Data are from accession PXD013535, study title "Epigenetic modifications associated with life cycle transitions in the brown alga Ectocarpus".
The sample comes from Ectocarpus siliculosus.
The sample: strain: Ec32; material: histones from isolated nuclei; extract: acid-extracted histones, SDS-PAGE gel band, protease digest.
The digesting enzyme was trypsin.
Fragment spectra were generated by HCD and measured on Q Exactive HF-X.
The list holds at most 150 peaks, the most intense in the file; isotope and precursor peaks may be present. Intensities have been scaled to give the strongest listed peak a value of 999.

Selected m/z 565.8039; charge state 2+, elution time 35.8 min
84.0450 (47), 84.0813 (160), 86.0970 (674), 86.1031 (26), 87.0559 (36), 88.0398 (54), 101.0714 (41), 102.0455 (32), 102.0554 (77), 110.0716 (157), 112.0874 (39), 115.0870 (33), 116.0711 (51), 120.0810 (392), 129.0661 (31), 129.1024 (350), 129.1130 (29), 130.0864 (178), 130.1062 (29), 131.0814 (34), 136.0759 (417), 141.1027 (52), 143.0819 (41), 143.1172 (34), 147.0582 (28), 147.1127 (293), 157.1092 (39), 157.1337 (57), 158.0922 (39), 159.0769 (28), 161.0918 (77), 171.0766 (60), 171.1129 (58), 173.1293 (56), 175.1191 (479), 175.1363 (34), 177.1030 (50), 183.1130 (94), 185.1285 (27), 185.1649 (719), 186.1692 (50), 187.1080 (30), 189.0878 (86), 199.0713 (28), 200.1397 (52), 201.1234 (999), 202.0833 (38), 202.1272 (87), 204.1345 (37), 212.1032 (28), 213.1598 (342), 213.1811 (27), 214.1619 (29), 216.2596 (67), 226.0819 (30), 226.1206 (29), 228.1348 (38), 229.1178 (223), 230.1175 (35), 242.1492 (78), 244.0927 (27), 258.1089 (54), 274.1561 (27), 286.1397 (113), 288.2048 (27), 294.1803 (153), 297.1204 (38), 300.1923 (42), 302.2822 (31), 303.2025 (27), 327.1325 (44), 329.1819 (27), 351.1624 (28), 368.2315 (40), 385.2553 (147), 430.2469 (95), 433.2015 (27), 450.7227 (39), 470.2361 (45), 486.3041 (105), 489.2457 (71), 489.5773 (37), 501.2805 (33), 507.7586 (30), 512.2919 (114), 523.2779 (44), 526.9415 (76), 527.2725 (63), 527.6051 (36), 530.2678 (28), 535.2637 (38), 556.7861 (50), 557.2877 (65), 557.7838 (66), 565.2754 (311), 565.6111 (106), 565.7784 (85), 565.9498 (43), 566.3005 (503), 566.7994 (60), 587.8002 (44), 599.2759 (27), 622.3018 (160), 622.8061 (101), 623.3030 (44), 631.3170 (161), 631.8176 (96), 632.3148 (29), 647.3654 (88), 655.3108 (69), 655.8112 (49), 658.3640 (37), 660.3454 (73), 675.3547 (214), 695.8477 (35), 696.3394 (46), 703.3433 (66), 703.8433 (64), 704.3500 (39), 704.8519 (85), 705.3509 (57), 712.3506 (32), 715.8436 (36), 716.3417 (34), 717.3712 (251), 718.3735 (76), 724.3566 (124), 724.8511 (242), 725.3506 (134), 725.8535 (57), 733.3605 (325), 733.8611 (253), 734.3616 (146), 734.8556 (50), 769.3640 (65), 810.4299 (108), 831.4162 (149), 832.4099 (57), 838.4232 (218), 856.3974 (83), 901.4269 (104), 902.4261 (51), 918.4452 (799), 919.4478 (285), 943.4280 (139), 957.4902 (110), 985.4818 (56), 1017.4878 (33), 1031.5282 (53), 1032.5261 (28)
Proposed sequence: VLSNGC(pam)TPLR
Assignment confidence: 0.90
Next best: nothing close
Precursor mass error: +1.7 ppm
Cleavages seen: 9 of 9
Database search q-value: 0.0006
Protein: Uncharacterized protein (Esi_0017_0120, D7FML9)
Species: Ectocarpus siliculosus
Precursor neutral mass: 1129.593 Da
Residues whose order the peaks leave open: none
Identified fragments: 918.4452 (y8); 185.1649 (a2); 86.0970 (imm L/I); 175.1191 (y1); 213.1598 (b2); 919.4478 (y8 isotope); 717.3712 (y6); 831.4162 (y7); 385.2553 (y3); 486.3041 (y4); 901.4269 (y8-NH3); 718.3735 (y6 isotope); 660.3454 (y5); 557.2877 (precursor-NH3++); 1031.5282 (y9); 902.4261 (y8-NH3 isotope); 186.1692 (a2 isotope); 300.1923 (b3); 368.2315 (y3-NH3); 158.0922 (y1-NH3); 450.7227 (y8-H2O++); 112.0874 (imm R-NH3); 157.1092 (y1-H2O); 87.0559 (imm N); 507.7586 (y9-NH3++); 214.1619 (b2 isotope); 129.1130 (imm R); 1032.5261 (y9 isotope); 288.2048 (y2)